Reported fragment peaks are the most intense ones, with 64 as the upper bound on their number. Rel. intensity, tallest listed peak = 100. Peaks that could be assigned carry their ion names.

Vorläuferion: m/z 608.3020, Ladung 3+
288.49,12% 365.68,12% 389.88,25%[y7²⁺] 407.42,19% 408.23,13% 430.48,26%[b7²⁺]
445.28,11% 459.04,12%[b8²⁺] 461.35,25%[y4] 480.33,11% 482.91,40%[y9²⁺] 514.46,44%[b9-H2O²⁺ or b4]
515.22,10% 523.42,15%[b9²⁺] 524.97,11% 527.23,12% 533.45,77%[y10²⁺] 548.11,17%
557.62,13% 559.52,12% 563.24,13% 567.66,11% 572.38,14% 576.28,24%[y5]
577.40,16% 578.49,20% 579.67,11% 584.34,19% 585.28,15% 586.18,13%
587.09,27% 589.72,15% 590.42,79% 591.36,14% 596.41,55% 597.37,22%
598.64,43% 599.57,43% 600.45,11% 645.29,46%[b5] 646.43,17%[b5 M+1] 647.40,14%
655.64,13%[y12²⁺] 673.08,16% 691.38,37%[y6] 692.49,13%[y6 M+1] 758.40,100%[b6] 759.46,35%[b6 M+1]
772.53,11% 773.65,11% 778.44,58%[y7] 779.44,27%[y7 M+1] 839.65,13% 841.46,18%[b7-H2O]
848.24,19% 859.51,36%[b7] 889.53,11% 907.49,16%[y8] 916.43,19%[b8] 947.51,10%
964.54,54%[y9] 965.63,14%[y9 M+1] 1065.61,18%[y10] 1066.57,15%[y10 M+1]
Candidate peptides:
#1 IREDMLTGESDDVSKK | secure
Modified residues: none | Monoisotopic mass: 1821.8778 Da | Error: +3.5 ppm | Explained intensity: 54% | Bonds covered: 9 of 15 | Measured neutral mass: 1821.884 Da

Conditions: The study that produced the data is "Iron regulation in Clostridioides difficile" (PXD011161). The sample derives from Clostridioides difficile 050-P50-2011. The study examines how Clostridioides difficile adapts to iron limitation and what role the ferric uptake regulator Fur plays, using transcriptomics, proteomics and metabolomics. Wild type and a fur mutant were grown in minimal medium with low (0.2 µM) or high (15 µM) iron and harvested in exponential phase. Recorded for this sample: material: cells (cytoplasmic proteome); genotype: wild type; treatment: low iron; dose: 0.2 µM iron; time: exponential growth phase; medium: Clostridium difficile minimal medium (CDMM). Digestion: trypsin. Mass spectrometer: LTQ Orbitrap Elite. Fragmentation method: CID. Fragments were measured at unit resolution, so match them within 0.5 m/z.